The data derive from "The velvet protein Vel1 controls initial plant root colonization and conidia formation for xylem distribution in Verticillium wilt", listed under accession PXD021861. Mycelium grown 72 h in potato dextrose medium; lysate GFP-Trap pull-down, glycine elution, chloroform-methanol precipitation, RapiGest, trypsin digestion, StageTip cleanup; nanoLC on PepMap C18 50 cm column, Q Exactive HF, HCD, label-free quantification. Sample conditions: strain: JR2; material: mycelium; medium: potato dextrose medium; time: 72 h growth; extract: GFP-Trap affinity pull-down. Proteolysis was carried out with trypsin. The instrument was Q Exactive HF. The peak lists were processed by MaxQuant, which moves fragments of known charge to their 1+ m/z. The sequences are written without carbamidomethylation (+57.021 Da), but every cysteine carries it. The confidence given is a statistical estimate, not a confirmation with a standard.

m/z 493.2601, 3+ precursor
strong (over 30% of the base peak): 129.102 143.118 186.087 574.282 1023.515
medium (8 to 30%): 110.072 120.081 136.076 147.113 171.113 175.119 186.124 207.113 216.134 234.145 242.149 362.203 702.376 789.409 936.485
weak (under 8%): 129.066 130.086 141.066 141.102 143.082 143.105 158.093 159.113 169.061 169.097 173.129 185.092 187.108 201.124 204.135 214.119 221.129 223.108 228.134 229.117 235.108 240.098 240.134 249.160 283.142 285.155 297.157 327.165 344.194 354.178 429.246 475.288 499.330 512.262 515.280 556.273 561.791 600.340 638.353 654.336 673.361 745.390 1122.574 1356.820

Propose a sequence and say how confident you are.
GIANVSFSKPDGASK, probability 0.99

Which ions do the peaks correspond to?
- imm F, 120.081
- int. GA, 129.066
- y1-H2O, 129.102
- y1-NH3, 130.086
- a2, 143.118
- y1, 147.113
- int. AN-CO, 158.093
- int. VS-CO, 159.113
- int. VS-H2O, 169.097
- b2, 171.113
- int. AN, 186.087
- int. NV-CO, 186.124
- int. VS, 187.108
- int. SF-CO, 207.113
- int. NV, 214.119
- y2-H2O, 216.134
- y2, 234.145
- int. SF, 235.108
- b3, 242.149
- int. ANV, 285.155
- y4-H2O, 344.194
- y4, 362.203
- y10 2+, 512.262
- y6-H2O, 556.273
- y11 2+, 561.791
- y6, 574.282
- y13 2+, 654.336
- y7, 702.376
- y8, 789.409
- y9, 936.485
- y10, 1023.515
- y11, 1122.574

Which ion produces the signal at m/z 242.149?
m/z 242.149 corresponds to b3, i.e. the first 3 residues (GIA), charge 1+.

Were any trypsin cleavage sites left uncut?
No, none.

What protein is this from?
RRM domain-containing protein (VDGE_08864, A0A444S5A0), residues 120 to 134 (not unique: other genes encoding it, 1).